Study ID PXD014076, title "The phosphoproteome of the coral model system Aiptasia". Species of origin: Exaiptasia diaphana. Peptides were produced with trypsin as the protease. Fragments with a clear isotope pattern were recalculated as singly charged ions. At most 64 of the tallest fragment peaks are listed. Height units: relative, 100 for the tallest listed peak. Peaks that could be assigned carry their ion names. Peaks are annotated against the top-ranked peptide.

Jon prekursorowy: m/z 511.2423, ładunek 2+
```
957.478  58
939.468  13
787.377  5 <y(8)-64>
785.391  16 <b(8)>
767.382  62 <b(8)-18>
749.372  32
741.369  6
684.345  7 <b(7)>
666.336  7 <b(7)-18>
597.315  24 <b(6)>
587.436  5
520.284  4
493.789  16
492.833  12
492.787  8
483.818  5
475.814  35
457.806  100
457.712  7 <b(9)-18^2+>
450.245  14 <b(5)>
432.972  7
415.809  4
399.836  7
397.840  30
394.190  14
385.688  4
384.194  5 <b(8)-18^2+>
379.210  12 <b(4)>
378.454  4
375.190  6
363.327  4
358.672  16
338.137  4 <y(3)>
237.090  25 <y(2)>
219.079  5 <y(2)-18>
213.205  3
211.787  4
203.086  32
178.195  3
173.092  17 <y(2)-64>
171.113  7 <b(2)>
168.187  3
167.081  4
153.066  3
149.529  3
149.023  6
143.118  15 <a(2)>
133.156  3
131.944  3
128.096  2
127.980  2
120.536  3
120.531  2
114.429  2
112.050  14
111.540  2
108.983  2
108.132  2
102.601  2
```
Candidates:
- AVAHAFSTM(+15.99)A (0.99)
Formula: C44H68N12O14S
Calculated monoisotopic mass: 1020.4699 Da
Precursor mass error: +0.2 ppm
Organism: Exaiptasia diaphana
Precursor neutral mass: 1020.470 Da
Cleavage: one end was not made by the enzyme